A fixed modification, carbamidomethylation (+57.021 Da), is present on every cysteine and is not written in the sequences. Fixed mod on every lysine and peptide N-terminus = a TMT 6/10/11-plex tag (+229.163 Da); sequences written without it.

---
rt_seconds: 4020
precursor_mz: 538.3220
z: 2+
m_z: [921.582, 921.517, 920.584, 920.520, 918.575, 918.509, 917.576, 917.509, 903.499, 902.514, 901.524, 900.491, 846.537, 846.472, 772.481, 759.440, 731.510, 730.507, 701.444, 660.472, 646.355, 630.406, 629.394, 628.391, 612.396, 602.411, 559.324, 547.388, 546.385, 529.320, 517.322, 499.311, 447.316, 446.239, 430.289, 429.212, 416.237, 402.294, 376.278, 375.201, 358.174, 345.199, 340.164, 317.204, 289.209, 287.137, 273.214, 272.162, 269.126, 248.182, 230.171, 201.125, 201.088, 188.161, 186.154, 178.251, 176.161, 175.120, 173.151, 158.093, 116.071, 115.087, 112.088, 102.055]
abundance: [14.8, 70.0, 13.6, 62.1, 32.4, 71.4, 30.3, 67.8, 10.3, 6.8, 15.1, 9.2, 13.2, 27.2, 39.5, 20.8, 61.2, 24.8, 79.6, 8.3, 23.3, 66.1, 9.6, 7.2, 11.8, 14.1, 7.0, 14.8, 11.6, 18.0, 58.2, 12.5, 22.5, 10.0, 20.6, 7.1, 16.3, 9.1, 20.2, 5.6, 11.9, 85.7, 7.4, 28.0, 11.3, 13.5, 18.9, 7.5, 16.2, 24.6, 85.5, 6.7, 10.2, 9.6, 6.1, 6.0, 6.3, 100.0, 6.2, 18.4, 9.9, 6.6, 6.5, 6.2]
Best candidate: SISLAAER
Posterior probability: 60%
Competing matches: SISIAAER (prob. 35%)
Neutral mass: 1074.629 Da
Annotated peaks (best match):
175.120  y1
375.201  y3
446.239  y4
559.324  y5
646.355  y6
759.440  y7
317.204  b1
430.289  b2
517.322  b3
630.406  b4
701.444  b5
772.481  b6
901.524  b7
158.093  y1-NH3
287.137  y2-NH3
358.174  y3-NH3
429.212  y4-NH3
499.311  b3-H2O
612.396  b4-H2O
289.209  a1
402.294  a2
602.411  a4
529.320  prec-H2O^2
272.162  int(SLA)
102.055  immonium E
112.088  immonium R-NH3
230.171  intact tag

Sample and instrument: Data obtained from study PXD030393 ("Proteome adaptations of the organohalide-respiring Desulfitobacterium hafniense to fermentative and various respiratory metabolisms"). The sample was obtained from Desulfitobacterium hafniense DCB-2. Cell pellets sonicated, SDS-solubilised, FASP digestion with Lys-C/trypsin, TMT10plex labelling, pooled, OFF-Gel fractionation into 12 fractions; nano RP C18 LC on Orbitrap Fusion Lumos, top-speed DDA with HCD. Recorded for this sample: strain: DCB-2; material: cells; extract: OFF-Gel peptide fraction; fraction: 07. The protein sample was treated with trypsin for digestion. These are HCD spectra acquired on Orbitrap Fusion Lumos.